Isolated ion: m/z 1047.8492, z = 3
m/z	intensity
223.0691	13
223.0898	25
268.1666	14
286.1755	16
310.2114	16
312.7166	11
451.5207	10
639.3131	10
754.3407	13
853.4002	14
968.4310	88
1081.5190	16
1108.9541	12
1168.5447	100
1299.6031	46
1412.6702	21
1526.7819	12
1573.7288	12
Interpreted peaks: y5+ = 639.31; y6+ = 754.34; y7+ = 853.40; y8+ = 968.43; y9+ = 1081.52; y10+ = 1168.54; y11+ = 1299.60; y12+ = 1412.67; b3+ = 286.18; b3-H2O+ = 268.17; internal PIV = 310.21
Best match: ATIPIVSDSYDKYYLLMSLDVDSDYVR - high, 90%
Precursor mass error: -0.2 ppm; Matched intensity: 79%; Taxon: Nitrososphaera viennensis; Neutral mass: 3140.526 Da; Stretches of unproven order: A1-I3, P4-L15, S23-R27

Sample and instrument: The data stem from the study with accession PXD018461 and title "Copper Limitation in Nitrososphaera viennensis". The specimen is from Nitrososphaera viennensis EN76. Proteolysis was carried out with trypsin. Instrument = Q Exactive Plus. These are deconvoluted peaks, so an ion of higher charge, the precursor included, can appear at its 1+ m/z.